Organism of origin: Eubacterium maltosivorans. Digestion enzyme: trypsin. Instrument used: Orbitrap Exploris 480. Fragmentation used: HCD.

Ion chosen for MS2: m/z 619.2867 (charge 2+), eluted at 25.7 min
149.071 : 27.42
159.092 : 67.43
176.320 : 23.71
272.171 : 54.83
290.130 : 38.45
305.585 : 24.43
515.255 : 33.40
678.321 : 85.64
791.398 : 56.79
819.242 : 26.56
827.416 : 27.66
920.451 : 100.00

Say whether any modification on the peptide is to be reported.
Negative.

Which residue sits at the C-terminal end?
Arginine (R).

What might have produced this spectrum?
WMELYGGEPR 99%

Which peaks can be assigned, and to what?
159.09,imm(W)
272.17,y2
290.13,a2
515.26,y5
678.32,y6
791.40,y7
920.45,y8

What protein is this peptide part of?
Arsenate reductase family protein (CPZ25_012495, A0A4P9CBA6), residues 46 to 55.

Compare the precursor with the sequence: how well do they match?
The error is -0.7 ppm, given a calculated m/z of 619.2871.